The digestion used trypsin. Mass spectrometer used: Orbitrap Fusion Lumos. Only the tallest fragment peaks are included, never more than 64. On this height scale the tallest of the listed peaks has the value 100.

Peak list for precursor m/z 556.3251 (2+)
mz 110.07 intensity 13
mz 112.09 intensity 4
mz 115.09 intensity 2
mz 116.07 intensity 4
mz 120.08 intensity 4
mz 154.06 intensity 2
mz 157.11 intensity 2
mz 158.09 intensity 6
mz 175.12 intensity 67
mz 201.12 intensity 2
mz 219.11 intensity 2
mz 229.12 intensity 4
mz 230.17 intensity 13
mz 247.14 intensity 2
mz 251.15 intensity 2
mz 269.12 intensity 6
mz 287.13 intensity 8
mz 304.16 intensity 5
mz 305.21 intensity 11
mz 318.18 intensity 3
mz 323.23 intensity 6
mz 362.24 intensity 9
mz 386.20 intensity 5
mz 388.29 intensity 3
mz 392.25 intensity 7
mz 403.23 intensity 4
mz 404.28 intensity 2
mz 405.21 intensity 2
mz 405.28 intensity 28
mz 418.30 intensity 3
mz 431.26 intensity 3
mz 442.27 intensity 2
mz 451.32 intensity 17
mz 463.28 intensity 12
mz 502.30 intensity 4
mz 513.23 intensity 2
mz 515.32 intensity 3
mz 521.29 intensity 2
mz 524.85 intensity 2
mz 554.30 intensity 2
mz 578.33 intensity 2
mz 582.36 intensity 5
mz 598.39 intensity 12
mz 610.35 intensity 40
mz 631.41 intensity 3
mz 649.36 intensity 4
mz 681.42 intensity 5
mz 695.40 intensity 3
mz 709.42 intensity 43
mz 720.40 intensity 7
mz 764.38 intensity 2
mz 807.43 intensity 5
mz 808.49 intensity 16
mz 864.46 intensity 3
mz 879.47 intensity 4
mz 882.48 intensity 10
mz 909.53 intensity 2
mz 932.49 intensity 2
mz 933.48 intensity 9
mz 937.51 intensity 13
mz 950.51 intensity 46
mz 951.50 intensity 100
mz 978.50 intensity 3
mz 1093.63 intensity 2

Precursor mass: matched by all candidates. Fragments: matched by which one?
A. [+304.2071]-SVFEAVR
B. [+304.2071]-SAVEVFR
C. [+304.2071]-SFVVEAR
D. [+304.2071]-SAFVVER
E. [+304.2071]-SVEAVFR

Choose D, [+304.2071]-SAFVVER.

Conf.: confident
Ion assignments:
112.09 R-NH3 immonium
120.08 F immonium
157.11 y1-H2O
158.09 y1-NH3
175.12 y1
201.12 VE-CO internal
219.11 AF internal
229.12 VE internal
247.14 FV internal
287.13 y2-NH3
304.16 y2
305.21 tag ion
318.18 AFV internal
386.20 y3-NH3
392.25 b1
403.23 y3
463.28 b2
502.30 y4
582.36 a3
610.35 b3
649.36 y5
681.42 a4
709.42 b4
720.40 y6
808.49 b5